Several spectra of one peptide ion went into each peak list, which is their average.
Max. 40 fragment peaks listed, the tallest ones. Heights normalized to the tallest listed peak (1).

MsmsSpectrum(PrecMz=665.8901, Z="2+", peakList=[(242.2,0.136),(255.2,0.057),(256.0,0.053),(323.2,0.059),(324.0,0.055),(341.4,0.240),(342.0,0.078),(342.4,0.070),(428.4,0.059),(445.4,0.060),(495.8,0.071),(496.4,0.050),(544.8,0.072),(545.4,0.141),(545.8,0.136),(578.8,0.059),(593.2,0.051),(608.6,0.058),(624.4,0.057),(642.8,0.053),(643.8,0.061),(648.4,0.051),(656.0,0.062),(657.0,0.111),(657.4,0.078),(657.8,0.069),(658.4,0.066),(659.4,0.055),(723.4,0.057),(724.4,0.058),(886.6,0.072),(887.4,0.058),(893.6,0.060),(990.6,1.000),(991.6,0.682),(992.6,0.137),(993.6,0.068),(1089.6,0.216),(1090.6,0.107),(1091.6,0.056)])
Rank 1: IKVPGIYDQVAK [confident]
Modifications: none
Elemental formula: C62H103N15O17
Intensity explained: 63%
Backbone bonds with an ion: 5 of 11
Residues the ladder does not order: I1-K2, G5-I6, Y7-D8, Q9-K12
Assigned peaks: 445.4 -> y4, 723.4 -> y6 +YD, 893.6 -> y8 +GI, 990.6 -> y9 +P, 1089.6 -> y10 +V, 545.4 -> y10^2, 242.2 -> b2 +IK, 341.4 -> b3 +V, 608.6 -> b6 +PGI, 886.6 -> b8 +YD, 428.4 -> y4-NH3, 657.0 -> precursor-H2O^2, 991.6 -> y9+i, 1090.6 -> y10+i

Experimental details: The sample was sourced from Danio rerio. Fragmented using CID. Fragments were measured at unit resolution, so match them within 0.5 m/z.